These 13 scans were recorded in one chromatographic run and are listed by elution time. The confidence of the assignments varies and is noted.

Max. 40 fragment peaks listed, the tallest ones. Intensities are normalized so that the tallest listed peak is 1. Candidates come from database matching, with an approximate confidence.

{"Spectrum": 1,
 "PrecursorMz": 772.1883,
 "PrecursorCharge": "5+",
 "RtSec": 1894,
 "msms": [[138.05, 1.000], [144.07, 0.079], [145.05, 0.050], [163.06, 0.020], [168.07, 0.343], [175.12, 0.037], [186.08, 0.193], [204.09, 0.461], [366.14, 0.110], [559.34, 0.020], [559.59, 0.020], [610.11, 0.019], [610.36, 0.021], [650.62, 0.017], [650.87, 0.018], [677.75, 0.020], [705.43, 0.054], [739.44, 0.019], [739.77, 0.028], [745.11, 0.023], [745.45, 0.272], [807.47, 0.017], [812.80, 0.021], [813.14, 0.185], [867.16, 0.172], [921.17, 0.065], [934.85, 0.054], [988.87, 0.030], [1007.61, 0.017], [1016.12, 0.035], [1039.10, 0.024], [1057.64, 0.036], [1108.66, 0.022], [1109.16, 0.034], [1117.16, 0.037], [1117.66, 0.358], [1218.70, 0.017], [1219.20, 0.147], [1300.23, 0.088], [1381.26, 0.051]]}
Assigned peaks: -
Hits: none found

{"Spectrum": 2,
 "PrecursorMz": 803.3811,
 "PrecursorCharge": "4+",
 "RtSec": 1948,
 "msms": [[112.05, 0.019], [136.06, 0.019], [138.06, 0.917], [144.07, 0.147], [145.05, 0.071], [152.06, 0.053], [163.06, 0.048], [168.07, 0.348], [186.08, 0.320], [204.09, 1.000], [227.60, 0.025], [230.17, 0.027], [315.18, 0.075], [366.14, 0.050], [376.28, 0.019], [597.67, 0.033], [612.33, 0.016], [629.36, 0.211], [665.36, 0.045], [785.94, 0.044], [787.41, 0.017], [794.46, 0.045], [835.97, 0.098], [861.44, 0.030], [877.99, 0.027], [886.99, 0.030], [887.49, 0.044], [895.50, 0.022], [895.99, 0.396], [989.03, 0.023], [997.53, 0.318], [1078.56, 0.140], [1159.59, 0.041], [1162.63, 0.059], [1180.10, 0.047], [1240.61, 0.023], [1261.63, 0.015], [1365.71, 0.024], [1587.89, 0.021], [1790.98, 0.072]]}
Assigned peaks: 376.28 y1 +K[TMT6plex], 629.36 b3 +[TMT6plex]-RQD, 315.18 b3^2, 612.33 b3-NH3, 895.50 b6-NH3, 138.06 HexNAc fragment, 144.07 HexNAc fragment, 168.07 HexNAc-2H2O, 186.08 HexNAc-H2O, 204.09 HexNAc, 366.14 HexHexNAc, 597.67 Y1^3, 665.36 Y2^3, 794.46 Y0^2, 895.99 Y1^2, 997.53 Y2^2, 1078.56 Y3^2, 1159.59 Y4^2, 1240.61 Y5^2, 1587.89 Y0, 1790.98 Y1, 230.17 intact tag
Hits: {"[TMT6plex]-RQDPVSWN[Glycan:HexNAc4Hex5]K[TMT6plex]": 0.90}
Share of listed intensity explained: 86%
Residues the ladder does not order: R1-D3, P4-N8

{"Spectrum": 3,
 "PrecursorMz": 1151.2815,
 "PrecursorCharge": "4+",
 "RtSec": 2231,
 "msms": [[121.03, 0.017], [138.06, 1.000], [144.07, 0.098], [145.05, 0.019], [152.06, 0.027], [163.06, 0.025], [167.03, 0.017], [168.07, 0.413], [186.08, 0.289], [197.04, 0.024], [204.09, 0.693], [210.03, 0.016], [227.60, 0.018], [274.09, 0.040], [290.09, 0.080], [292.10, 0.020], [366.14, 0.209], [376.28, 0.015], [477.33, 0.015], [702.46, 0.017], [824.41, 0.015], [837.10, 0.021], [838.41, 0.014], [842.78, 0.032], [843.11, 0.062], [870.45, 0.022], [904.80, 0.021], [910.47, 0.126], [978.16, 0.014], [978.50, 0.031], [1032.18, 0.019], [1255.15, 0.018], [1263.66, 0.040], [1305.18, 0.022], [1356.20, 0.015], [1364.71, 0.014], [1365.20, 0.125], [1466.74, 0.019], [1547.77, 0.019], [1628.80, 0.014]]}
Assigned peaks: 376.28 y1 +K[TMT6plex], 477.33 y2 +T, 1364.71 y9, 702.46 b2 +[TMT6plex]-K[TMT6plex]D, 838.41 b10^2, 138.06 HexNAc fragment, 144.07 HexNAc fragment, 168.07 HexNAc-2H2O, 186.08 HexNAc-H2O, 204.09 HexNAc, 274.09 NeuAc-H2O, 292.10 NeuAc, 366.14 HexHexNAc, 842.78 Y0^3, 910.47 Y1^3, 978.16 Y2^3, 1032.18 Y3^3, 1263.66 Y0^2, 1365.20 Y1^2, 1466.74 Y2^2, 1547.77 Y3^2, 1628.80 Y4^2, 843.11 Y0^3 isotope, 978.50 Y2^3 isotope
Hits: {"[TMT6plex]-K[TMT6plex]DTC[Carbamidomethyl]AQEC[Carbamidomethyl]SHFNLTK[TMT6plex] carrying about 2076 Da of N-glycan of unsettled composition": 0.90}

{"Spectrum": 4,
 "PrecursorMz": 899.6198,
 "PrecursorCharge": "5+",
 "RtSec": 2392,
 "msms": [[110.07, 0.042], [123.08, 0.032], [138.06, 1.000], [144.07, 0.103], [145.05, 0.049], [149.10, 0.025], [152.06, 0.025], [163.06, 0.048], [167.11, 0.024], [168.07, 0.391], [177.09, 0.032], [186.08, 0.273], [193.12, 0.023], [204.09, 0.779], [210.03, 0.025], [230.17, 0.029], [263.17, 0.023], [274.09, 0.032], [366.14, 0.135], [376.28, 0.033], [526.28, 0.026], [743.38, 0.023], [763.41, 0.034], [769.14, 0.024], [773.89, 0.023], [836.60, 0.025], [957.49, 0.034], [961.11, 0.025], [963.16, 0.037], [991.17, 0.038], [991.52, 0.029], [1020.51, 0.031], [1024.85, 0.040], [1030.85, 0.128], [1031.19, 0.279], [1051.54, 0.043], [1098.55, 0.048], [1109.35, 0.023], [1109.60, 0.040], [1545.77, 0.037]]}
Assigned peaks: -
Hits: no confident match

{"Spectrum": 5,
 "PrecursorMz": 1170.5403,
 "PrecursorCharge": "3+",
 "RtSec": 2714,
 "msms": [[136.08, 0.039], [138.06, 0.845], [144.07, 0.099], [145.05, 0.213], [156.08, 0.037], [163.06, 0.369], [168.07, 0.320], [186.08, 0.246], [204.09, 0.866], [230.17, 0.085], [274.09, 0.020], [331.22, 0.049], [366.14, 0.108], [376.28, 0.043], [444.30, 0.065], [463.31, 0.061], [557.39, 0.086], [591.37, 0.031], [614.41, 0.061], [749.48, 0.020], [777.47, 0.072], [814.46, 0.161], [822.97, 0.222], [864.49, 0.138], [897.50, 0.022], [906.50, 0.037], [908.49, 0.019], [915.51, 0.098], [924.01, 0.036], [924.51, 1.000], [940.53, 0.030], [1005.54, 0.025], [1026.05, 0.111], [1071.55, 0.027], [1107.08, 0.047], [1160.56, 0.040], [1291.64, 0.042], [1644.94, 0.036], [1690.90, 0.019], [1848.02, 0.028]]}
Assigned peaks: 376.28 y1 +K[TMT6plex], 463.31 y2 +S, 591.37 y3 +Q, 331.22 b1 +[TMT6plex]-T, 444.30 b2 +L, 557.39 b3 +L, 614.41 b4 +G, 777.47 b5 +Y, 940.53 b6 +Y, 749.48 a5, 138.06 HexNAc fragment, 144.07 HexNAc fragment, 168.07 HexNAc-2H2O, 186.08 HexNAc-H2O, 204.09 HexNAc, 366.14 HexHexNAc, 822.97 Y0^2, 924.51 Y1^2, 1026.05 Y2^2, 1107.08 Y3^2, 1644.94 Y0, 1848.02 Y1, 136.08 imm. Y, 230.17 intact tag
Hits: {"[TMT6plex]-TLLGYYNQSK[TMT6plex] with an N-glycan of about 1865 Da, composition not settled": 0.90}

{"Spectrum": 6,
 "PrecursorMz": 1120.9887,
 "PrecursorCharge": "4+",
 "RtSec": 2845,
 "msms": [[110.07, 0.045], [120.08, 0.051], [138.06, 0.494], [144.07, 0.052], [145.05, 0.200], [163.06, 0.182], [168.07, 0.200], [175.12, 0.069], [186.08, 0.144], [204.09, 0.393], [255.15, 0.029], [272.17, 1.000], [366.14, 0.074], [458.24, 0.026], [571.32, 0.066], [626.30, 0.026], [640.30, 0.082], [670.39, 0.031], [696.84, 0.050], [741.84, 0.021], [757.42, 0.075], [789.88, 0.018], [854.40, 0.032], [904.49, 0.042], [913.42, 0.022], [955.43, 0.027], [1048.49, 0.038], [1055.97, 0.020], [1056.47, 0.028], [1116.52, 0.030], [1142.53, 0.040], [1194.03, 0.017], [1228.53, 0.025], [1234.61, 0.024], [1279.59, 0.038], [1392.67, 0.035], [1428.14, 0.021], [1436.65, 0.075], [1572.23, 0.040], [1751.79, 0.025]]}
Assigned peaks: -
Hits: unassigned

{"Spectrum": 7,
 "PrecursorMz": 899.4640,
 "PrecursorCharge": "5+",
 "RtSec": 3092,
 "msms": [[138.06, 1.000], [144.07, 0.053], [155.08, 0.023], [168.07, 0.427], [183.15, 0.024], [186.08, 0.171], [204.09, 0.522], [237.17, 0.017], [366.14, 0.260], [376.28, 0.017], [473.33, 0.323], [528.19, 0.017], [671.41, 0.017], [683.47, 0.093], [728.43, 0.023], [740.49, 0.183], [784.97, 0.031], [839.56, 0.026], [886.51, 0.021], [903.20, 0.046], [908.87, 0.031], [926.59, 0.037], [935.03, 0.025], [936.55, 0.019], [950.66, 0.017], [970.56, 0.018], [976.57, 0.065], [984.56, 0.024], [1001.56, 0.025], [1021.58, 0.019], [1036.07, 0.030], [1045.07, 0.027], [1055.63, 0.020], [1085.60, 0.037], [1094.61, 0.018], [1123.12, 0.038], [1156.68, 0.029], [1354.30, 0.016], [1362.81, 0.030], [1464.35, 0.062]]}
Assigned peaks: 376.28 y1 +K[TMT6plex], 473.33 y2 +P, 237.17 y2^2, 683.47 y4 +PL, 740.49 y5 +G, 839.56 y6 +V, 926.59 y7 +S, 1055.63 y8 +E, 1156.68 y9 +T, 950.66 b4, 671.41 b7^2 +NYN, 728.43 b8^2 +N, 784.97 b9^2 +L, 1021.58 b14^2, 935.03 b12-NH3^2, 984.56 b13-NH3^2, 138.06 HexNAc fragment, 144.07 HexNAc fragment, 168.07 HexNAc-2H2O, 186.08 HexNAc-H2O, 204.09 HexNAc, 366.14 HexHexNAc, 528.19 Hex2HexNAc, 908.87 Y0^3, 976.57 Y1^3, 1362.81 Y0^2, 1464.35 Y1^2, 155.08 GP internal
Hits: {"[TMT6plex]-K[TMT6plex]LHINYNNLTESVGPLPK[TMT6plex] carrying about 1769 Da of N-glycan of unsettled composition": 0.90}

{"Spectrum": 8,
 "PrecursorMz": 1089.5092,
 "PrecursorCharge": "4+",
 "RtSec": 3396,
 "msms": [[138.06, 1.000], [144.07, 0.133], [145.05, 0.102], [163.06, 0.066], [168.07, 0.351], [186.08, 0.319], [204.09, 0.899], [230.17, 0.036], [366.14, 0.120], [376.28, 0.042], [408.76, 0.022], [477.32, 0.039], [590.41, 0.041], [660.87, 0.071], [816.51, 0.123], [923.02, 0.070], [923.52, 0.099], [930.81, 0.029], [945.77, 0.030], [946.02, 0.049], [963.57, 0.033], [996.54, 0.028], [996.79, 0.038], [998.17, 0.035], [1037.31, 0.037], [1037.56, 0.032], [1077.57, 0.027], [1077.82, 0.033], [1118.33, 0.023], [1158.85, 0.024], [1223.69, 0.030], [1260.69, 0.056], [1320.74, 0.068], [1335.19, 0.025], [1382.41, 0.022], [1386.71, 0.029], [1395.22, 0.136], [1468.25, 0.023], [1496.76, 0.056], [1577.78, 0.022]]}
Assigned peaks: 376.28 y1 +K[TMT6plex], 477.32 y2 +T, 590.41 y3 +L, 816.51 y5 +PE, 408.76 y5^2, 963.57 y6 +F, 1223.69 y8 +PY, 1320.74 y9 +P, 660.87 y9^2, 138.06 HexNAc fragment, 144.07 HexNAc fragment, 168.07 HexNAc-2H2O, 186.08 HexNAc-H2O, 204.09 HexNAc, 366.14 HexHexNAc, 998.17 Y2^3, 1395.22 Y1^2, 1468.25 Y1+Fuc^2, 1496.76 Y2^2, 1577.78 Y3^2, 230.17 intact tag
Hits: {"[TMT6plex]-C[Carbamidomethyl]RNDTLNYPPYFPELTK[TMT6plex], glycosylated (about 1769 Da of glycan, composition uncertain)": 0.90}

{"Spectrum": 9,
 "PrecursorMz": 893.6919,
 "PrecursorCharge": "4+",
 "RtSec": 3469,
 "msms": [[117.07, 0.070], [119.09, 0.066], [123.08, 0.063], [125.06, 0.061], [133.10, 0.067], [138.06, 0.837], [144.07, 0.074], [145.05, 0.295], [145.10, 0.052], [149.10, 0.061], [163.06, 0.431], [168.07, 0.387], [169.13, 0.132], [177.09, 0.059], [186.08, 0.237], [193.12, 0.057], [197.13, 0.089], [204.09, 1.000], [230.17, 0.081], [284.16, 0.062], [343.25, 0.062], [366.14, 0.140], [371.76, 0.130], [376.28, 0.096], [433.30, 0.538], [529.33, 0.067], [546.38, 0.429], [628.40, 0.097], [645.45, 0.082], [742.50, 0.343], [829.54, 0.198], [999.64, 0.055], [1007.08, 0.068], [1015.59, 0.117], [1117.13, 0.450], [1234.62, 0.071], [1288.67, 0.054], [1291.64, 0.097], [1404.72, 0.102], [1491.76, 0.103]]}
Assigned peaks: 376.28 y1 +K[TMT6plex], 433.30 y2 +G, 546.38 y3 +I, 645.45 y4 +V, 742.50 y5 +P, 371.76 y5^2, 829.54 y6 +S, 999.64 y8 +GI, 343.25 b1 +[TMT6plex]-I, 529.33 b2 +W, 628.40 b3 +V, 1288.67 b10, 138.06 HexNAc fragment, 144.07 HexNAc fragment, 168.07 HexNAc-2H2O, 186.08 HexNAc-H2O, 204.09 HexNAc, 366.14 HexHexNAc, 1015.59 Y0^2, 1117.13 Y1^2, 169.13 PV-CO internal, 197.13 PV internal, 284.16 SPV internal, 230.17 intact tag
Hits: {"[TMT6plex]-IWVNSSDGISPVIGK[TMT6plex] carrying about 1541 Da of N-glycan of unsettled composition, taking the precursor as the M+1 isotope peak": 0.90}

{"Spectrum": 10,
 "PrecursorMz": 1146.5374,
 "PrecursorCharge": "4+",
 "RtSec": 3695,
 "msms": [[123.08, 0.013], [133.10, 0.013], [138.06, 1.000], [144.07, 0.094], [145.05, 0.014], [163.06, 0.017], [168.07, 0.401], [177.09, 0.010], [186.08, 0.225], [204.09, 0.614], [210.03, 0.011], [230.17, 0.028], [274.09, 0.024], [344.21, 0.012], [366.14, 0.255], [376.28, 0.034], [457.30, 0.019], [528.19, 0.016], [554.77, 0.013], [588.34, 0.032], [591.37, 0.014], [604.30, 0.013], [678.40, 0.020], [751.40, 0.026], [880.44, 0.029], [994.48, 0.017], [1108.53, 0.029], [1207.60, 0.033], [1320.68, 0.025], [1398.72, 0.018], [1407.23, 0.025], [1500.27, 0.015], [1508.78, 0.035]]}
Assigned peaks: 376.28 y1 +K[TMT6plex], 591.37 y3 +SQ, 678.40 y4 +S, 344.21 b1 +[TMT6plex]-N, 457.30 b2 +I, 588.34 b3 +M, 751.40 b4 +Y, 880.44 b5 +E, 994.48 b6 +N, 1108.53 b7 +N, 1207.60 b8 +V, 1320.68 b9 +I, 138.06 HexNAc fragment, 144.07 HexNAc fragment, 168.07 HexNAc-2H2O, 186.08 HexNAc-H2O, 204.09 HexNAc, 366.14 HexHexNAc, 528.19 Hex2HexNAc, 1407.23 Y0^2, 1508.78 Y1^2, 230.17 intact tag
Hits: {"[TMT6plex]-NIMYENNVITIDLMQNSSQK[TMT6plex] with an N-glycan of about 1769 Da, composition not settled, taking the precursor as the M+1 isotope peak": 0.90}

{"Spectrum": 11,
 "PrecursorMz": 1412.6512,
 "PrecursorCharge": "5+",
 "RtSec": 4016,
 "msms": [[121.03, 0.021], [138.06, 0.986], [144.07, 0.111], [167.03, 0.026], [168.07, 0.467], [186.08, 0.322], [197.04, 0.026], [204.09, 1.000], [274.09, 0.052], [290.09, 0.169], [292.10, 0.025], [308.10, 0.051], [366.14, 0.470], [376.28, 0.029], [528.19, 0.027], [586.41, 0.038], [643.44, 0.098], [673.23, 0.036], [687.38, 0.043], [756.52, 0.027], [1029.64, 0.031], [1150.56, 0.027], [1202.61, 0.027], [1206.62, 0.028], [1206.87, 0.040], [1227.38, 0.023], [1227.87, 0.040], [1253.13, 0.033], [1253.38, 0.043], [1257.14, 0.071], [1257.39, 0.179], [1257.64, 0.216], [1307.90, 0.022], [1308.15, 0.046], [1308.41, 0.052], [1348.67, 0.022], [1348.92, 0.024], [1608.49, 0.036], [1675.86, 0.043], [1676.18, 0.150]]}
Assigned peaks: 376.28 y1 +K[TMT6plex], 586.41 y3 +PL, 643.44 y4 +G, 756.52 y5 +I, 1029.64 y7 +LC[Carbamidomethyl], 687.38 b7^2, 1150.56 b15^2, 138.06 HexNAc fragment, 144.07 HexNAc fragment, 168.07 HexNAc-2H2O, 186.08 HexNAc-H2O, 204.09 HexNAc, 290.09 NeuGc-H2O, 308.10 NeuGc, 366.14 HexHexNAc, 528.19 Hex2HexNAc, 1257.14 Y1^4, 1307.90 Y2^4, 1675.86 Y1^3, 1257.39 Y1^4 isotope, 1257.64 Y1^4 2nd isotope, 1308.15 Y2^4 isotope, 1308.41 Y2^4 2nd isotope, 1676.18 Y1^3 isotope
Hits: {"[TMT6plex]-INHC[Carbamidomethyl]K[TMT6plex]FDEFFSQGC[Carbamidomethyl]APGYEK[TMT6plex]NSTLC[Carbamidomethyl]DLC[Carbamidomethyl]IGPLK[TMT6plex] plus an N-glycan near 2237 Da; its composition is open": 0.90}

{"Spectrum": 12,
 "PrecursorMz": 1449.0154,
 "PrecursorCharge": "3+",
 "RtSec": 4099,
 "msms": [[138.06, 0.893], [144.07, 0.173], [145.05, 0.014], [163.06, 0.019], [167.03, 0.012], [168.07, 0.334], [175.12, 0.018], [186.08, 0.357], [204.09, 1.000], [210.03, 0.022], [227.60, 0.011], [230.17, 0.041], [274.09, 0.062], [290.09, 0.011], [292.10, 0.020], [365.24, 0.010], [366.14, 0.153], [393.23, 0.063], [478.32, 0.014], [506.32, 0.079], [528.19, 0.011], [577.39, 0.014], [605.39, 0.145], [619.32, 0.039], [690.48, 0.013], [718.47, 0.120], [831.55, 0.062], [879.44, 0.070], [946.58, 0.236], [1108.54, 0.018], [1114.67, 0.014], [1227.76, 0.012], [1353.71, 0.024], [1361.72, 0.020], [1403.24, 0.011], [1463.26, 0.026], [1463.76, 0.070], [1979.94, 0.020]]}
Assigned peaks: 175.12 y1 +R, 619.32 y5, 879.44 y7 +PY, 1108.54 y9 +TQ, 393.23 b1 +[TMT6plex]-Y, 506.32 b2 +I, 605.39 b3 +V, 718.47 b4 +I, 831.55 b5 +L, 946.58 b6 +D, 1114.67 b8 +PA, 1227.76 b9 +I, 365.24 a1, 478.32 a2, 577.39 a3, 690.48 a4, 138.06 HexNAc fragment, 144.07 HexNAc fragment, 168.07 HexNAc-2H2O, 186.08 HexNAc-H2O, 204.09 HexNAc, 366.14 HexHexNAc, 528.19 Hex2HexNAc, 1361.72 Y0^2, 1463.26 Y1^2, 230.17 intact tag, 1463.76 Y1^2 isotope
Hits: {"[TMT6plex]-YIVILDPAISGNETQPYPAFER, glycosylated (about 1623 Da of glycan, composition uncertain)": 0.90}

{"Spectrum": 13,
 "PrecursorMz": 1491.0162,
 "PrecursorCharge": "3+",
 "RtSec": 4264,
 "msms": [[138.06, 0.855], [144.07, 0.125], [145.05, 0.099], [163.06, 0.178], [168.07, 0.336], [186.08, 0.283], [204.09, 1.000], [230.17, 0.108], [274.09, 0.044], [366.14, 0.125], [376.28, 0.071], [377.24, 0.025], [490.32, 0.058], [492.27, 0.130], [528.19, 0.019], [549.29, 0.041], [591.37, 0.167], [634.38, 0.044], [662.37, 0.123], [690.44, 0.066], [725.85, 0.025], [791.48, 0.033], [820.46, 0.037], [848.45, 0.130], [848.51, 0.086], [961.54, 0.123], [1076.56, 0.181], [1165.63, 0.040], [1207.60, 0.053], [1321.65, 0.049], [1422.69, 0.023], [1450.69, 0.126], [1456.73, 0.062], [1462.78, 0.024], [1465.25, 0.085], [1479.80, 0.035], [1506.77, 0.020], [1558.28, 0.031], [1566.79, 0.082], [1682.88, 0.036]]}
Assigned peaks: 376.28 y1 +K[TMT6plex], 490.32 y2 +N, 591.37 y3 +T, 690.44 y4 +V, 791.48 y5 +T, 848.51 y6 +G, 1479.80 y12, 377.24 b1 +[TMT6plex]-F, 492.27 b2 +D, 549.29 b3 +G, 662.37 b4 +L, 848.45 b5 +W, 961.54 b6 +I, 1076.56 b7 +D, 1207.60 b8 +M, 1321.65 b9 +N, 1450.69 b10 +E, 1462.78 y12-NH3, 634.38 a4, 820.46 a5, 1422.69 a10, 138.06 HexNAc fragment, 144.07 HexNAc fragment, 168.07 HexNAc-2H2O, 186.08 HexNAc-H2O, 204.09 HexNAc, 366.14 HexHexNAc, 528.19 Hex2HexNAc, 1465.25 Y0^2, 1566.79 Y1^2, 230.17 intact tag
Hits: {"[TMT6plex]-FDGLWIDMNEPSSFVNGTVTNK[TMT6plex] carrying about 1541 Da of N-glycan of unsettled composition, taking the precursor as the M+1 isotope peak": 0.90}

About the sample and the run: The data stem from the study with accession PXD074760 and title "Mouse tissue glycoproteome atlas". Taxon: Mus musculus. Conditions of this sample: strain: C57BL/6N; material: small intestine; extract: glycopeptide enriched (ZIC-HILIC); sex: 5 male and 5 female mice plus pooled reference in one TMT set. The proteins underwent trypsin digestion. Fragmentation: HCD; instrument: Orbitrap Exploris 240.